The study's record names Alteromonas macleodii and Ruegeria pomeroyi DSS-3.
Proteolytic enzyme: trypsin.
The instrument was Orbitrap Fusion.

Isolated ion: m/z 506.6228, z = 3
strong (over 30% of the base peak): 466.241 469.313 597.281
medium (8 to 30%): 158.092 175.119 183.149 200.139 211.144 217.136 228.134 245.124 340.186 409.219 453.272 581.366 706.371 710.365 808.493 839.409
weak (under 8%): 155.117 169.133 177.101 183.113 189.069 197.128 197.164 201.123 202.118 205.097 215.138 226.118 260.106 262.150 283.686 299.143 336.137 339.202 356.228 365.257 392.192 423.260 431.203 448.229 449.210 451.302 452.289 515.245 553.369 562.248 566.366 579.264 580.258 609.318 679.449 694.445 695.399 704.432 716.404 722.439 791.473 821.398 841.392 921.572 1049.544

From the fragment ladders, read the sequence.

Neutral precursor mass: 1516.847 Da, from m/z 506.6228 at charge 3+.

y ions, from the C-terminus, starting at water plus a proton (19.018):
y1 175.119: +156.101 = R
y2 262.150: +87.031 = S
y3 409.219: +147.069 = F
y4 466.241: +57.022 = G
y5 597.281: +131.040 = M
y6 710.365: +113.084 = L/I
y7 839.409: +129.044 = E
y9 1049.544: +210.135 = perhaps L/I + P (order unknown)
Final y -> MH+: 468.31 = residues not identified by this step

b series, reading in from the N-terminus, initial value a proton (1.007):
b2 228.134: +227.127 = perhaps A + R, or L/I + N, or Q + V (order unknown)
b3 356.228: +128.094 = K
b4 469.313: +113.085 = L/I
b5 566.366: +97.053 = P
b6 679.449: +113.083 = L/I
b7 808.493: +129.044 = E
b8 921.572: +113.079 = L/I

So far the sequence reads <227.127>KLPLELMGFSR, with masses in place of the unread parts. L stands for leucine or isoleucine, which have the same mass.

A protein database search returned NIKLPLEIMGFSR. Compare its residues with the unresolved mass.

- NI: calculated 227.127, observed 227.127
Calculated mass 1516.844 Da; observed 1516.847 Da.

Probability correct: 99%
Labelled peaks:
y1-NH3	158.092
y1	175.119
int. GF-CO	177.101
int. LP-CO	183.149
int. MG	189.069
a2	200.139
int. GF	205.097
int. LP	211.144
b2	228.134
y2-NH3	245.124
y2	262.150
b5++	283.686
y5++	299.143
int. MGF	336.137
b3-NH3	339.202
int. PLE	340.186
b3	356.228
y3-NH3	392.192
y3	409.219
y4-H2O	448.229
y4-NH3	449.210
b4-H2O	451.302
b4-NH3	452.289
int. LPLE	453.272
y4	466.241
b4	469.313
b5	566.366
y5-NH3	580.258
y5	597.281
b6	679.449
y6	710.365
b7-NH3	791.473
b7	808.493
y7-H2O	821.398
y7	839.409
b8	921.572
y9	1049.544